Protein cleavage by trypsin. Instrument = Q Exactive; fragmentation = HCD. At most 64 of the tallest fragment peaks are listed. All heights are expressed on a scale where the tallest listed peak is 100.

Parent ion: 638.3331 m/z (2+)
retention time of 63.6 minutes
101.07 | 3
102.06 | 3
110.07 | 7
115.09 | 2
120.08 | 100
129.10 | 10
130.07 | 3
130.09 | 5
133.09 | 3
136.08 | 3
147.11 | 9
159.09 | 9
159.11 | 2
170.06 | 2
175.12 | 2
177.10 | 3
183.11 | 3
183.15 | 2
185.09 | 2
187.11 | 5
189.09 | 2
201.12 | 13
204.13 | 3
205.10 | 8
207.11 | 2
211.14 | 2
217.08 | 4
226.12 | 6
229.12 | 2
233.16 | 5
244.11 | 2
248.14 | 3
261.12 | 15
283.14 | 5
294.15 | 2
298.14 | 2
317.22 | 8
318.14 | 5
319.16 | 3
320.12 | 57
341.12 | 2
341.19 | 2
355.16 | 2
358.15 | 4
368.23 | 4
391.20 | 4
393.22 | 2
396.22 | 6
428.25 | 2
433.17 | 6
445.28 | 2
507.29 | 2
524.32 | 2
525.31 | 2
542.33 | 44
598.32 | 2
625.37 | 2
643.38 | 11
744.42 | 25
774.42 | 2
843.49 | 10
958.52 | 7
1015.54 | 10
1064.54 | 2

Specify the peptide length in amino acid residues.
It contains 12 residues.

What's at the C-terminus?
It is lysine (K).

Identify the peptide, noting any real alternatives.
[+42.0106]-AFGDVTTPQGLK [confident, 99%]

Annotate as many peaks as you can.
101.07  Imm-Q
120.08  Imm-F
129.10  y_1-H2O
130.09  y_1-NH3
147.11  y_1
177.10  int. FG-CO
183.11  int. VT-H2O
201.12  int. VT
205.10  int. FG
226.12  int. PQ
261.12  b_2
283.14  int. PQG
317.22  y_3
318.14  b_3
320.12  int. FGD
396.22  int. PQGL
428.25  y_4-NH3
433.17  b_4
445.28  y_4
525.31  y_5-NH3
542.33  y_5
643.38  y_6
744.42  y_7
843.49  y_8
958.52  y_9
1015.54  y_10